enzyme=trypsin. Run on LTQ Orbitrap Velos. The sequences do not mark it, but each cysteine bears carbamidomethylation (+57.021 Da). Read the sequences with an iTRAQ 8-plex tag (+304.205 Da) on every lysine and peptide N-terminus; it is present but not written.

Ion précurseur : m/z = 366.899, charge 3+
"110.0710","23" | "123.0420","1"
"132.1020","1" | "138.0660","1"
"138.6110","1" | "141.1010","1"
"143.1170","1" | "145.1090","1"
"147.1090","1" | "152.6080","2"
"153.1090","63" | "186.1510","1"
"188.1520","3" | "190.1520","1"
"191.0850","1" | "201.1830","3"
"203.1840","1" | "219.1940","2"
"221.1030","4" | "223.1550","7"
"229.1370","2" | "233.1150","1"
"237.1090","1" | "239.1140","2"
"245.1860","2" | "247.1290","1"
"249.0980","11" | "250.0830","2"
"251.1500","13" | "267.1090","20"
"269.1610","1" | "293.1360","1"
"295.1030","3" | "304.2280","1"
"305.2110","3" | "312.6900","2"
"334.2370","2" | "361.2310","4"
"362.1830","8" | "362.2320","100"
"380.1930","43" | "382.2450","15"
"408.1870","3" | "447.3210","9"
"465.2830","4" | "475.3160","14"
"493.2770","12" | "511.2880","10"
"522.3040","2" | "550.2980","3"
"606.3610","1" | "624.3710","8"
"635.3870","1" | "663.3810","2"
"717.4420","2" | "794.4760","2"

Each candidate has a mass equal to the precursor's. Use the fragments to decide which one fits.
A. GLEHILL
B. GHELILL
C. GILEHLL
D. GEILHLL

The peptide is GILEHLL (C). Series b and y, matched ions: 6 for A, 3 for B, 9 for C and 5 for D.

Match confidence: 90%
Alternatives: GIIEHLL - 10%
Annotation, assuming the first: 362.2320 b1, 380.1930 int(LEH), 110.0710 imm H, 267.1090 int(EH), 382.2450 y3, 475.3160 b2, 251.1500 int(HL), 493.2770 y4-H2O, 249.0980 int(EH-H2O), 511.2880 y4, 447.3210 a2, 624.3710 y5, 362.1830 int(LEH-H2O), 223.1550 int(HL-CO), 305.2110 whole tag, 245.1860 y2, 334.2370 a1, 312.6900 y5++, 717.4420 b4, 239.1140 int(EH-CO), 132.1020 y1, 606.3610 y5-H2O